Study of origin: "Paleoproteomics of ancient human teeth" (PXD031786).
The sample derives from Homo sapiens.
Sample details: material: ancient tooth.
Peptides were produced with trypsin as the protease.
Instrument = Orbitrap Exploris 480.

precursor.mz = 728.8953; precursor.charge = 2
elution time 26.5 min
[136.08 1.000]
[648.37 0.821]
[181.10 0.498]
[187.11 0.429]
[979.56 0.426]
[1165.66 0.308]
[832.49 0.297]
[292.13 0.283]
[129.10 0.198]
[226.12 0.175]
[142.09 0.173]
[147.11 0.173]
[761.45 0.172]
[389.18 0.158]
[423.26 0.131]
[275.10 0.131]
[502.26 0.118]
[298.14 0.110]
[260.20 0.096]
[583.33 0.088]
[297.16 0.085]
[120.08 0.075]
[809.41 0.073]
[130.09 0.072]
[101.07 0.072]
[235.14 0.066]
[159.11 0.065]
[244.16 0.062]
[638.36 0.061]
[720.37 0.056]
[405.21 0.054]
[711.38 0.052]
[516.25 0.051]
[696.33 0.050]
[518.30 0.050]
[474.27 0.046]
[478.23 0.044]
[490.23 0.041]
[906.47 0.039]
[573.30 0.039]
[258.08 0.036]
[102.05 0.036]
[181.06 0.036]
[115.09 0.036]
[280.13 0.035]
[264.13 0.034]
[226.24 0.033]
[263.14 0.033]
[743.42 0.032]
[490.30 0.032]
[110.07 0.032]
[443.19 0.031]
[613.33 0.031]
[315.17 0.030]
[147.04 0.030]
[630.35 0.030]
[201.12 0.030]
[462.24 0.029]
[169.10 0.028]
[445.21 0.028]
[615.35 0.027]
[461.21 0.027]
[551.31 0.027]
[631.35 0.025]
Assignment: YQK[+58.0055]FALPQYLK, probability 0.75
Precursor neutral mass: 1455.776 Da
What each peak is:
147.11	y1
260.20	y2
423.26	y3
551.31	y4
648.37	y5
761.45	y6
832.49	y7
979.56	y8
1165.66	y9
583.33	y9^2
292.13	b2
478.23	b3
696.33	b5
809.41	b6
405.21	b6^2
906.47	b7
129.10	y1-18
130.09	y1-17
631.35	y5-17
275.10	b2-17
461.21	b3-17
264.13	a2
226.12	internal-PQ
315.17	internal-QK[+58.0055]
389.18	internal-PQY
502.26	internal-LPQY
518.30	internal-K[+58.0055]FAL
101.07	imm Q
120.08	imm F
136.08	imm Y